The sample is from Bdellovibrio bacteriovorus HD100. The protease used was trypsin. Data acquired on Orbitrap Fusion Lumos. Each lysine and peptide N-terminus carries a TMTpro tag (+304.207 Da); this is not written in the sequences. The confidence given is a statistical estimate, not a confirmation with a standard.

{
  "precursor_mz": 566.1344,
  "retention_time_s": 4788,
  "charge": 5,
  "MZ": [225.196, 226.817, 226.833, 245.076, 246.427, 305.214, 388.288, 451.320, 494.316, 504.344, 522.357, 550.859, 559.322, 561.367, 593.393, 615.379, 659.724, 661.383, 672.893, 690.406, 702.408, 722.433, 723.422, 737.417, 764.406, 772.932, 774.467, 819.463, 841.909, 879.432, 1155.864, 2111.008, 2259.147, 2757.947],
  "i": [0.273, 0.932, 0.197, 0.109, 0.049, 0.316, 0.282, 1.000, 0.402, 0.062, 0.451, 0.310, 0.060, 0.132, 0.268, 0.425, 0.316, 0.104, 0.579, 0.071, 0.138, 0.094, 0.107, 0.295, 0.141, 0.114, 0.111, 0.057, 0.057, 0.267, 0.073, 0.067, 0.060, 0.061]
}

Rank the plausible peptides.
RQLLTALEDEAKQEAAK 0.99

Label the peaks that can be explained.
[(245.076, "int(ED)"), (305.214, "tag ion"), (451.320, "y1"), (494.316, "b6^2+"), (504.344, "y2-H2O"), (522.357, "y2"), (550.859, "b7^2+"), (561.367, "int(KQ)"), (593.393, "y3"), (615.379, "b8^2+"), (659.724, "b12^3+"), (672.893, "b9^2+"), (690.406, "int(KQE)"), (702.408, "b13^3+"), (722.433, "y4"), (737.417, "b10^2+"), (772.932, "b11^2+")]

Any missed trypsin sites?
2, C-terminal to R1 and K12.

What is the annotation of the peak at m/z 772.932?
The ion observed at m/z 772.932 is b11^2+. It represents the first 11 residues (RQLLTALEDEA), charge 2+.

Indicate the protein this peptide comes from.
Ribonuclease Y 1 (rny1, Q6MNQ3), residues 158 to 174.